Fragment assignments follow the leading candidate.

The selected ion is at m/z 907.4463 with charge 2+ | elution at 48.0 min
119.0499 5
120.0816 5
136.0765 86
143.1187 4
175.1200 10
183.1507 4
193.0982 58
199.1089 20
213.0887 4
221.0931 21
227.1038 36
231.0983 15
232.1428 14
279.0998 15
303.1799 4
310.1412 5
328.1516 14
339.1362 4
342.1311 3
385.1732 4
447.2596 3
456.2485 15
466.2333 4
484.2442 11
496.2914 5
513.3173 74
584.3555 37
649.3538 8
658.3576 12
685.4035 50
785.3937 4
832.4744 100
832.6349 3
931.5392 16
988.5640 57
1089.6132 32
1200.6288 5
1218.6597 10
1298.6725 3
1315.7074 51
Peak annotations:
175.1200 → y(1)
232.1428 → y(2)
303.1799 → y(3)
513.3173 → y(5)
584.3555 → y(6)
685.4035 → y(7)
832.4744 → y(8)
931.5392 → y(9)
988.5640 → y(10)
1089.6132 → y(11)
1218.6597 → y(12)
1315.7074 → y(13)
658.3576 → y(13)++
221.0931 → b(2)
496.2914 → y(5)-NH3
1298.6725 → y(13)-NH3
649.3538 → y(13)-H2O++
193.0982 → a(2)
199.1089 → internal PE-CO
213.0887 → internal DP
227.1038 → internal PE
231.0983 → internal ET
279.0998 → internal YD
310.1412 → internal PET-H2O
328.1516 → internal PET
342.1311 → internal DPE
385.1732 → internal PETG
484.2442 → internal PETGV
120.0816 → immonium F
136.0765 → immonium Y
ID: GYYDPETGVFTAPLAGR [99%]
Mods: none; Elemental formula: C83H120N20O26; Intensity explained: 94%; From protein: EMILIN-1 (EMILIN1, Q9Y6C2); Organism: Homo sapiens; Observed mass: 1812.878 Da; Order not fixed by the main ion series: G1-Y2, Y3-D4, P13-L14

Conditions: Sampled organism(s): Homo sapiens. Peptides were fragmented with HCD.